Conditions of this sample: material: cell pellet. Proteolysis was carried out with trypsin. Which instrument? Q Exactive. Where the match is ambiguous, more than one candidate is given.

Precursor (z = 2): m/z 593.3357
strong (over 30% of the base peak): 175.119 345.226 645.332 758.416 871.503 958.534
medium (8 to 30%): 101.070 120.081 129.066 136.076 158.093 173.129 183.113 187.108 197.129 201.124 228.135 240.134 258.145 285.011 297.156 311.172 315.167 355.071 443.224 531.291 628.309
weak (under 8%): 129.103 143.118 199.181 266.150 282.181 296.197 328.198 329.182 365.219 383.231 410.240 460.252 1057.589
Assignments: 345.226 y3, 758.416 y7, 958.534 y9, 645.332 y6, 871.503 y8, 175.119 y1, 297.156 b4-H2O, 228.135 b3, 173.129 internal-SL-CO, 531.291 y5, 240.134 internal-AVS-H2O, 187.108 internal-VS, 101.070 a2, 201.124 internal-SL, 129.066 b2, 158.093 y1-NH3, 315.167 b4, 183.113 internal-SL-H2O, 628.309 y6-NH3, 258.145 internal-AVS, 443.224 y4-NH3, 460.252 y4, 410.240 b5-H2O, 328.198 y3-NH3
Proposed peptides:
1. GAVSLLNADGLR (confident)
Mods: none
Theoretical neutral mass: 1184.6513 Da
Precursor mass error: +4.6 ppm
Explained intensity: 83%
Cleavages seen: 9 of 11
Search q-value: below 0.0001
Source protein: AbgT family transporter (ydaH, A0A0B7GZB1)
Location: 64-75
Order not fixed by the main ion series: G1-A2, G10-L11